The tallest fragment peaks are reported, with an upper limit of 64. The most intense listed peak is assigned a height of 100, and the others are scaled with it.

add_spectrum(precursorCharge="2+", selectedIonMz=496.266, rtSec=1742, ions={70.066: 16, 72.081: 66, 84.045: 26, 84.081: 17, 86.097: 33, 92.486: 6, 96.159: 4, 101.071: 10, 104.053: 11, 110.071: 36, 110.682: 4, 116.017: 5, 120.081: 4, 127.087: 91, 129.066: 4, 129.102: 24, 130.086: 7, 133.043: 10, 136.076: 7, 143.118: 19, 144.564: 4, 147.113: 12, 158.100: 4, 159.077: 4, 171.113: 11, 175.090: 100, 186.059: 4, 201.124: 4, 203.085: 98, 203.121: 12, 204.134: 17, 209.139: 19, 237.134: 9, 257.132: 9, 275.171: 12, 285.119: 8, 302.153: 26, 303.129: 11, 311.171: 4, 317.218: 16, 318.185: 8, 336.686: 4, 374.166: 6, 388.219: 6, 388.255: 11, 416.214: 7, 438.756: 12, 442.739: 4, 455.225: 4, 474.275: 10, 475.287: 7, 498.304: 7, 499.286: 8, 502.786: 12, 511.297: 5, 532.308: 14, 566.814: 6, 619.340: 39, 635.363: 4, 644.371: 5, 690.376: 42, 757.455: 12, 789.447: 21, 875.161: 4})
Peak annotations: 147.113 is y1, 204.134 is y2, 317.218 is y3, 388.255 is y4, 475.287 is y5, 532.308 is y6, 619.340 is y7, 690.376 is y8, 789.447 is y9, 203.085 is b2, 302.153 is b3, 129.102 is y1-H2O, 130.086 is y1-NH3, 336.686 is y8-H2O++, 175.090 is a2, 143.118 is VA-CO internal, 159.077 is AS internal, 171.113 is VA internal, 303.129 is ASGS internal, 72.081 is immonium V, 84.081 is immonium K-NH3, 86.097 is immonium L/I, 104.053 is immonium M
Peptide: AMVASGSALGK
Confidence: 0.99
Other candidates: -
Molecular formula: C41H74N12O14S; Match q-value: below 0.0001; Protein: Adenylate kinase 2, mitochondrial (AK2, A0A8C4GWE1); Precursor neutral mass: 990.517 Da; Order not fixed by the main ion series: A1-M2

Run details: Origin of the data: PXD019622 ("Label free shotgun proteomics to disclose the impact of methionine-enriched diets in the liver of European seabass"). Derived from Dicentrarchus labrax. The sample: material: liver; time: 85 days of feeding. The proteins underwent trypsin digestion. Which instrument? Q Exactive.